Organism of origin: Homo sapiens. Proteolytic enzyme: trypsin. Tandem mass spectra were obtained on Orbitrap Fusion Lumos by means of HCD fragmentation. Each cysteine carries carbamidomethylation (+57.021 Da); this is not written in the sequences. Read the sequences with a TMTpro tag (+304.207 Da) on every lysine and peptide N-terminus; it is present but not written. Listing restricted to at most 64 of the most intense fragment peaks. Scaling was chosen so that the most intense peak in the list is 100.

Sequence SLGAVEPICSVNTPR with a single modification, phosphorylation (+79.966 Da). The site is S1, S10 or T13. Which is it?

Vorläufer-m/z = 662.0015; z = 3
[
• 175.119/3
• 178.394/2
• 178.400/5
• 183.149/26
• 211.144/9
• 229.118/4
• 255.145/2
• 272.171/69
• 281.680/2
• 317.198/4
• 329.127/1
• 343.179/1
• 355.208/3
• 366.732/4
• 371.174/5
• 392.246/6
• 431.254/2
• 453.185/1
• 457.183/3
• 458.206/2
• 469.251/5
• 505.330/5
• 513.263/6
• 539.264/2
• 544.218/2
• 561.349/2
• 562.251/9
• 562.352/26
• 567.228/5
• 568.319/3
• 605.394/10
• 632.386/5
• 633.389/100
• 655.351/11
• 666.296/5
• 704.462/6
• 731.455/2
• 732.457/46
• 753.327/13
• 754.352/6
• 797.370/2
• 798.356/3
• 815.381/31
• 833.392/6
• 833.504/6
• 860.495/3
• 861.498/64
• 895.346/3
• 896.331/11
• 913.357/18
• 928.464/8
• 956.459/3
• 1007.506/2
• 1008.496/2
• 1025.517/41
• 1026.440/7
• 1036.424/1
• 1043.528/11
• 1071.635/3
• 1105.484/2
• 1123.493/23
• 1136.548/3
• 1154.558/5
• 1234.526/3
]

The site is T13: SLGAVEPICSVNT[+79.9663]PR. Judged by y3 at 453.185, y4 at 567.228 and y5 at 666.296, the fit is to T13 and not to S10. The site that agrees with b4 at 633.389, b5 at 732.457 and b6 at 861.498 is T13 and not S1.

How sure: 99%
Assigned peaks: {"175.119": "y1", "183.149": "int PI-CO", "211.144": "int PI", "229.118": "int VE", "255.145": "y2-NH3", "272.171": "y2", "355.208": "y3-H3PO4", "371.174": "int PIC", "392.246": "b1", "453.185": "y3", "457.183": "y7²⁺", "458.206": "int PICS", "469.251": "y4-H3PO4", "505.330": "b2", "513.263": "y9-H3PO4²⁺", "562.251": "y9²⁺", "562.352": "b3", "567.228": "y4", "568.319": "y5-H3PO4", "605.394": "a4", "633.389": "b4", "655.351": "y6-H3PO4", "666.296": "y5", "704.462": "a5", "732.457": "b5", "753.327": "y6", "815.381": "y7-H3PO4", "833.504": "a6", "861.498": "b6", "895.346": "y7-H2O", "896.331": "y7-NH3", "913.357": "y7", "928.464": "y8-H3PO4", "1025.517": "y9-H3PO4", "1026.440": "y8", "1071.635": "b8", "1105.484": "y9-H2O", "1123.493": "y9", "1154.558": "y10-H3PO4", "1234.526": "y10-H2O"}